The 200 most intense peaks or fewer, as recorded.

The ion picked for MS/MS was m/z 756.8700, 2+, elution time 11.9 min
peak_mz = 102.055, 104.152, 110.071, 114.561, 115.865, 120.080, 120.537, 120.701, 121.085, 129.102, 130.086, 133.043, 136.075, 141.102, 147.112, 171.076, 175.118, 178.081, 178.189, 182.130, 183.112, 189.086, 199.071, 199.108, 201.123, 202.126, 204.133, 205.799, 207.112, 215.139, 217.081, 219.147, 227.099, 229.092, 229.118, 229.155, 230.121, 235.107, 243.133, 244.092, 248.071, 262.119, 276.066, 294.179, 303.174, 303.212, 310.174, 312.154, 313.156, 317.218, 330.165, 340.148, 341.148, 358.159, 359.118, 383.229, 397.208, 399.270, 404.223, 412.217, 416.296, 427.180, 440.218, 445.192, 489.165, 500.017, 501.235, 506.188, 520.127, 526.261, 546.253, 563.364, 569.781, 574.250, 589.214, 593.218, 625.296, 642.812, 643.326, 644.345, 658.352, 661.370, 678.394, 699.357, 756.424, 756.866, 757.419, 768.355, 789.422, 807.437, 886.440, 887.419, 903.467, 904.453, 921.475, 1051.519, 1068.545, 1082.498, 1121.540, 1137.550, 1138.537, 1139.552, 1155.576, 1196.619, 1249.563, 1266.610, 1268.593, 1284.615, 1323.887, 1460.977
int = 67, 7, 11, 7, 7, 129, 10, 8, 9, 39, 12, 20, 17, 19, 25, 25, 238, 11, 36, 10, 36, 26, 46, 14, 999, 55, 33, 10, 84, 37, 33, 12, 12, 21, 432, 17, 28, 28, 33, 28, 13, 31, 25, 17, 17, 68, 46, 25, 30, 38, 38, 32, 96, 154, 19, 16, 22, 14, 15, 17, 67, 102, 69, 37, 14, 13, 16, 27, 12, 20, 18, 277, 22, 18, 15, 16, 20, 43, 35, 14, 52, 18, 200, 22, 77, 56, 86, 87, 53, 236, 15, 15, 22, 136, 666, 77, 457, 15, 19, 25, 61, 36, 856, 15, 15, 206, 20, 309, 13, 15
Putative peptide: DLESFNEDFLKR
Chance of being right: 0.99
Chemical formula: C67H101N17O23
Theoretical neutral mass: 1511.7256 Da
Matched intensity: 81%
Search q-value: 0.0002
Precursor neutral mass: 1511.725 Da
Matched peaks: immonium E 102.06 | immonium F 120.08 | immonium F M+1 121.09 | y1 175.12 | internal ES-CO 189.09 | internal ES-H2O 199.07 | a2 201.12 | a2 M+1 202.13 | internal SF-CO 207.11 | internal LE-CO 215.14 | internal ES 217.08 | b2 229.12 | b2 M+1 230.12 | internal SF 235.11 | internal LE 243.13 | internal NE 244.09 | internal FN 262.12 | y2 303.21 | a3 330.17 | b3-H2O 340.15 | b3 358.16 | internal NED 359.12 | y3-NH3 399.27 | y6 2+ 404.22 | y3 416.30 | b4-H2O 427.18 | b4 445.19 | internal FNED 506.19 | y8-NH3 2+ 526.26 | y4 563.36 | y9-NH3 2+ 569.78 | b5-H2O 574.25 | y10 2+ 642.81 | y5-NH3 661.37 | y5 678.39 | y11 2+ 699.36 | prec 2+ 756.87 | y6-H2O 789.42 | y6 807.44 | y7-H2O 903.47 | y7-NH3 904.45 | y7 921.48 | y8-NH3 1051.52 | y8 1068.55 | y9 1155.58 | y10-H2O 1266.61 | y10 1284.62

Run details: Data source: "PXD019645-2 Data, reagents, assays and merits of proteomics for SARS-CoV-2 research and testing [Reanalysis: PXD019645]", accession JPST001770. enzyme=trypsin. Measured on Orbitrap Fusion Lumos.